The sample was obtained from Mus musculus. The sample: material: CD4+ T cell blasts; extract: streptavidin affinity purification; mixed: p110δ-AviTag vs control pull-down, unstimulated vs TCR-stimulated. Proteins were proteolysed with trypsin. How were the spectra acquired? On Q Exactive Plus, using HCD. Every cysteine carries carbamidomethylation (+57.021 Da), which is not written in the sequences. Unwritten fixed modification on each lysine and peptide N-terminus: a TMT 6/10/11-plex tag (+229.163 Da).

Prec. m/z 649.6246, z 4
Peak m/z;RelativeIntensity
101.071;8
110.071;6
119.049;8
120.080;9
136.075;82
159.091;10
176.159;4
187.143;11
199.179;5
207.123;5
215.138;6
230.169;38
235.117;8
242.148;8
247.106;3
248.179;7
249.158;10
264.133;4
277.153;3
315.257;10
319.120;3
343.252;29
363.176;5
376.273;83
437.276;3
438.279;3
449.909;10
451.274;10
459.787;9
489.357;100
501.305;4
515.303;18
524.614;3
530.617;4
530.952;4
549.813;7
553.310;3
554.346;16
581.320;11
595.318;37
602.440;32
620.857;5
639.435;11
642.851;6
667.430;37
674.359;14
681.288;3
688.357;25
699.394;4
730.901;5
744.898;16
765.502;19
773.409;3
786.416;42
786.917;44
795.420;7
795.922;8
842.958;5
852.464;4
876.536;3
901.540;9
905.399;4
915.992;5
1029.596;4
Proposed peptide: LPNIPHQCWLTLQYLLK
Assignment confidence: 99%
PTMs: only the fixed ones
Elemental formula: C117[13C]8H197N27[15N]2O28S
Theoretical neutral mass: 2594.4813 Da
Error: -4.6 ppm
Share of listed intensity explained: 84%
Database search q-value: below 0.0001
Taxon: Mus musculus
Residues whose order the peaks leave open: P2-N3, P5-H6, L12-Q13
Peak assignments: 376.273: y1+; 489.357: y2+; 602.440: y3+; 765.502: y4+; 343.252: b1+; 554.346: b3+; 667.430: b4+; 901.540: b6+; 451.274: b6++; 1029.596: b7+; 515.303: b7++; 595.318: b8++; 688.357: b9++; 744.898: b10++; 795.420: b11++; 915.992: b13++; 876.536: y5-NH3+; 786.416: b11-H2O++; 842.958: b12-H2O++; 315.257: a1+; 639.435: a4+; 187.143: internal LT-CO; 207.123: internal PH-CO; 215.138: internal LT; 235.117: internal PH; 242.148: internal LQ; 249.158: internal YL-CO; 277.153: internal YL; 363.176: internal PHQ; 101.071: Q immonium; 110.071: H immonium; 136.075: Y immonium; 159.091: W immonium; 230.169: intact tag; 786.917: b11-H2O++ M+1; 795.922: b11++ M+1